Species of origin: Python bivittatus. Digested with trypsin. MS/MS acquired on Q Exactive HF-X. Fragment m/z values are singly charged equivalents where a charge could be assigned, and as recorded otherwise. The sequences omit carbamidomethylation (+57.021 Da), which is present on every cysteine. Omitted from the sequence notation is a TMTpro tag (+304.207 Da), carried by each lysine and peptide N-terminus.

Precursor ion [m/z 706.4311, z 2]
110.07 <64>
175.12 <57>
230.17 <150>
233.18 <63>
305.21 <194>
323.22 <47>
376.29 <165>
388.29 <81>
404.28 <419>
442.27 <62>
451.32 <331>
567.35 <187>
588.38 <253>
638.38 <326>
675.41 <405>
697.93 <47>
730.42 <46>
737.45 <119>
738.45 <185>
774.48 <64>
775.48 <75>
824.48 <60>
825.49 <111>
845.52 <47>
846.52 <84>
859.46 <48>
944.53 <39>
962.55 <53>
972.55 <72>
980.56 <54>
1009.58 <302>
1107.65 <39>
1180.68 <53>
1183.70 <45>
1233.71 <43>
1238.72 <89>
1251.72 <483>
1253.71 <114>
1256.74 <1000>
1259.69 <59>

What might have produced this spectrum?
VYAVSHK
Posterior probability: 0.99
Alternative assignments: none in contention

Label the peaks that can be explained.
{"imm(H)": 110.07, "cleaved tag": 305.21, "a1": 376.29, "b1": 404.28, "y1": 451.32, "b2": 567.35, "y2": 588.38, "b3": 638.38, "y3": 675.41, "b4": 737.45, "y4": 774.48, "b5": 824.48, "y5": 845.52}

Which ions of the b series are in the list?
b1, b2, b3, b4 and b5.

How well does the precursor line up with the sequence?
Compared with the calculated m/z (706.4313), the error amounts to -0.3 ppm.

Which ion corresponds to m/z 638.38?
Ion: b3. m/z: 638.38. Corresponds to the first 3 residues (VYA), charge 1+.

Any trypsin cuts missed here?
Count: 0.